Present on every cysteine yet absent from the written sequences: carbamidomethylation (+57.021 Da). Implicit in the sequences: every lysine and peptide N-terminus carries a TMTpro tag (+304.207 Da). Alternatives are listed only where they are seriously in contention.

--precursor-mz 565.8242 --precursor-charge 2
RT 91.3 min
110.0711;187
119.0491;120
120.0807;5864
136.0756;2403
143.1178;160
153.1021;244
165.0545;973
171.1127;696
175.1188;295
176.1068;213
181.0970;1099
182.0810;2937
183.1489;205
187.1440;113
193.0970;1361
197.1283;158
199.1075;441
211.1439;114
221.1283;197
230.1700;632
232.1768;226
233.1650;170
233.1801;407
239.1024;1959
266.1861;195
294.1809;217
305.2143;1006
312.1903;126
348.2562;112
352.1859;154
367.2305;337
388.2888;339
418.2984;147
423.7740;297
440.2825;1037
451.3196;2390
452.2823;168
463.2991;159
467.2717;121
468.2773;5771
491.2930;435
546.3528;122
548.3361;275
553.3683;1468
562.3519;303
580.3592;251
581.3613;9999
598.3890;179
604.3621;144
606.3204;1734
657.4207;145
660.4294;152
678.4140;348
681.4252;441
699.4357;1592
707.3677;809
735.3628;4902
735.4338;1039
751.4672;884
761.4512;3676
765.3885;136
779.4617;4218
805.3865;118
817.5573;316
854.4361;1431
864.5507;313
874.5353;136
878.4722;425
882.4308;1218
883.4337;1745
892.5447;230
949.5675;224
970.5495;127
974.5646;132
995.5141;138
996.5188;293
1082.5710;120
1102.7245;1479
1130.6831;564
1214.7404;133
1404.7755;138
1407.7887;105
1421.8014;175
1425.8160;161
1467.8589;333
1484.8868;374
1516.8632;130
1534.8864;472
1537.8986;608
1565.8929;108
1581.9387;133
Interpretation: YLPTLGY
Match confidence: firm
Formula: C49[13C]7H84N8[15N]2O14 | Matched intensity: 50% | Cleavages seen: 6 of 6 | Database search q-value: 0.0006 | Source protein: Tyrosine--tRNA ligase, cytoplasmic (Yars1, Q4KM49) | Location: 198-204 | Taxon: Rattus norvegicus
Fragment matches: b2 at 581.3613; b1 at 468.2773; b4 at 779.4617; b4-H2O at 761.4512; y1 at 182.0810; imm(Y) at 136.0756; y2 at 239.1024; a2 at 553.3683; int(PT-H2O) at 181.0970; a1 at 440.2825; intact tag at 305.2143; a4 at 751.4672; int(LG) at 171.1127; int(PT) at 199.1075; b3 at 678.4140; a5 at 864.5507; b5 at 892.5447; b6 at 949.5675; int(LPT-H2O) at 294.1809; int(LP-CO) at 183.1489; int(LG-CO) at 143.1178; y3 at 352.1859; b5-H2O at 874.5353; int(LPT) at 312.1903; int(LP) at 211.1439

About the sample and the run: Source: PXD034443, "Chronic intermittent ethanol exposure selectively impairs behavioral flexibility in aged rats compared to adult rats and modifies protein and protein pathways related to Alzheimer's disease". The sample was sourced from Rattus norvegicus. Conditions of this sample: material: hippocampus; time: aged (70 weeks old at start); tmt mix: ethanol gavage and water gavage rats; fraction: 11. Proteins were subjected to digestion with trypsin. Acquisition was done on Q Exactive HF.